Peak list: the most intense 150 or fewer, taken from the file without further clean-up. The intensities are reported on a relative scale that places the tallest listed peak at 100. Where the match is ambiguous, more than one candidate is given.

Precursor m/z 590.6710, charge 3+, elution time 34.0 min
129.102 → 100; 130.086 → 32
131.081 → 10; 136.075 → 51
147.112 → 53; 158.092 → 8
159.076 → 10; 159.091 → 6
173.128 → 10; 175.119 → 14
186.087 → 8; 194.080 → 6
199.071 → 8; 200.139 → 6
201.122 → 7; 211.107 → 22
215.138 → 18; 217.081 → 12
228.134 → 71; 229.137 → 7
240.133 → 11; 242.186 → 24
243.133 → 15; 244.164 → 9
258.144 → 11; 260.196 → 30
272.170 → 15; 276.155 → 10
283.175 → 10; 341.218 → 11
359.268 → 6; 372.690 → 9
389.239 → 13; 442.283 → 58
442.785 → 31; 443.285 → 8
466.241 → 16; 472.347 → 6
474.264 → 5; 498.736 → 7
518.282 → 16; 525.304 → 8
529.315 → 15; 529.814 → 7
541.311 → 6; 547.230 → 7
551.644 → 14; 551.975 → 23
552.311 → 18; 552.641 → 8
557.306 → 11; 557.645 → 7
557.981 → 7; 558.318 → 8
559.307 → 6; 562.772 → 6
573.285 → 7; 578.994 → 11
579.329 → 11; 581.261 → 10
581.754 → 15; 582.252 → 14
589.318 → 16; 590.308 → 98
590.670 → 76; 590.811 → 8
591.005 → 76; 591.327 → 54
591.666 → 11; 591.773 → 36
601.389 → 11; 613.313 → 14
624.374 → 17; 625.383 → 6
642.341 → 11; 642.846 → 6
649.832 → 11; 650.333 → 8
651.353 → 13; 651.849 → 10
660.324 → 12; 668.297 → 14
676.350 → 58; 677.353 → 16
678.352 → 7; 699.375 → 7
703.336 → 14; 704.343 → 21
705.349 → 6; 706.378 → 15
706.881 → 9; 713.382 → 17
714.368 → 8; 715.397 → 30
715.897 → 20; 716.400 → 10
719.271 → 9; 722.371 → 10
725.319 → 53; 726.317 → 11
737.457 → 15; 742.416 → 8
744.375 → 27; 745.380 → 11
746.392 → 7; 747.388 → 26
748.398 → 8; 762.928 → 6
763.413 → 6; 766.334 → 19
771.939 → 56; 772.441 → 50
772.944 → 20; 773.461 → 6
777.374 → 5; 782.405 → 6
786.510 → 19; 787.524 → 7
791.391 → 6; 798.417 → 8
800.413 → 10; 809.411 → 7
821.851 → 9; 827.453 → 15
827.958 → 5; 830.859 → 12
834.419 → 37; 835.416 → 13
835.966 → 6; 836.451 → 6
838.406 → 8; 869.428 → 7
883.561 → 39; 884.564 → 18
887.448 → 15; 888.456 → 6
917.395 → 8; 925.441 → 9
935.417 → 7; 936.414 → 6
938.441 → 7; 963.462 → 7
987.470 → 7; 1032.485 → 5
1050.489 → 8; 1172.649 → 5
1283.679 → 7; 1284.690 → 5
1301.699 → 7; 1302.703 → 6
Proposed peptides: {"VQLKEDSSPGKEIVLK": "99%"}
Formula: C78H136N20O26
Monoisotopic mass: 1768.9935 Da
Matched intensity: 49%
Observed mass: 1768.991 Da
Order taken from the database: G10-K11
Fragment ions: 129.102 [y1-H2O]; 130.086 [y1-NH3]; 147.112 [y1]; 200.139 [a2]; 211.107 [b2-NH3]; 228.134 [b2]; 229.137 [b2 M+1]; 242.186 [y2-H2O]; 260.196 [y2]; 283.175 [internal-PGK]; 341.218 [b3]; 359.268 [y3]; 442.283 [y8++]; 442.785 [y8++ M+1]; 443.285 [y8++ M+2]; 472.347 [y4]; 525.304 [internal-PGKEI]; 529.315 [y10++]; 529.814 [y10++ M+1]; 557.645 [y15+++]; 557.981 [y15+++ M+1]; 558.318 [y15+++ M+2]; 590.670 [precursor+++]; 591.005 [precursor+++ M+1]; 601.389 [y5]; 624.374 [internal-PGKEIV]; 625.383 [internal-PGKEIV M+1]; 642.341 [y12-H2O++]; 642.846 [y12-H2O++ M+1]; 649.832 [b12++]; 650.333 [b12++ M+1]; 651.353 [y12++]; 706.378 [b13++]; 706.881 [b13++ M+1]; 713.382 [b6]; 715.397 [y13++]; 715.897 [y13++ M+1]; 716.400 [y13++ M+2]; 747.388 [b14-NH3++]; 762.928 [y14-H2O++]; 771.939 [y14++]; 772.441 [y14++ M+1]; 772.944 [y14++ M+2]; 782.405 [b7-H2O]; 786.510 [y7]; 800.413 [b7]; 827.453 [y15-NH3++]; 827.958 [y15-NH3++ M+1]; 835.966 [y15++]; 869.428 [b8-H2O]; 883.561 [y8]; 884.564 [y8 M+1]; 887.448 [b8]; 888.456 [b8 M+1]; 1172.649 [y11]; 1283.679 [y12-H2O]; 1284.690 [y12-H2O M+1]; 1301.699 [y12]; 1302.703 [y12 M+1]

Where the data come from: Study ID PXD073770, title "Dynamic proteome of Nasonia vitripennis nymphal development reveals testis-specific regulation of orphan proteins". The sample derives from Nasonia vitripennis. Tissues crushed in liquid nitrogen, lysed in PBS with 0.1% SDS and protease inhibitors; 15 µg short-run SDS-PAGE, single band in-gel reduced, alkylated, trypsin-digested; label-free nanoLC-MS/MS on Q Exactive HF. Digested with trypsin. MS instrument: Q Exactive HF.